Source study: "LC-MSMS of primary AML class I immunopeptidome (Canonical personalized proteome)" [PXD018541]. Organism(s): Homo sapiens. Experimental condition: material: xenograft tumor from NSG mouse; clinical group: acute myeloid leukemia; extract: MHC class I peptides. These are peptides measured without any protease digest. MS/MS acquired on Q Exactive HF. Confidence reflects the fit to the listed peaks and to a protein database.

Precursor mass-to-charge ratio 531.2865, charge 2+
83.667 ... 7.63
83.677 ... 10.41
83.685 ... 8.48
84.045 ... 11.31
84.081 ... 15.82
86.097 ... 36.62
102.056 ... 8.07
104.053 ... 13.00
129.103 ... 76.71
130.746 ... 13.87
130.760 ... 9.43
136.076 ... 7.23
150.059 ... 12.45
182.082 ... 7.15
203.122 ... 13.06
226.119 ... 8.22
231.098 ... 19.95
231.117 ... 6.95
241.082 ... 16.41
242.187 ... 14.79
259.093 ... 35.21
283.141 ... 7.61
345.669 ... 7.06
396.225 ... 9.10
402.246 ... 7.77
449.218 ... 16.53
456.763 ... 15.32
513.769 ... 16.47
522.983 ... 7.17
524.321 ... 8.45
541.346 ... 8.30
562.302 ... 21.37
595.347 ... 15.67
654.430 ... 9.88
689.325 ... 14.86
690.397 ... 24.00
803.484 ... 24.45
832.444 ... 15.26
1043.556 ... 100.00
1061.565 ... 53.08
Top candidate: EELKIGNKM
Assignment confidence: 99%
Chemical formula: C45H80N12O15S | Mass error: -0.2 ppm | Intensity explained: 47% | Taxon: Homo sapiens | Measured neutral mass: 1060.558 Da | Order not shown by the fragments: G6-K8
Assigned peaks: y1 at 150.059; y4 at 449.218; y5 at 562.302; y6 at 690.397; y7 at 803.484; y7^2 at 402.246; b2 at 259.093; b8^2 at 456.763; b2-H2O at 241.082; b5-H2O at 595.347; a1 at 102.056; a2 at 231.098; p at 1061.565; E-H2O immonium at 84.045; K-NH3 immonium at 84.081; L/I immonium at 86.097; M immonium at 104.053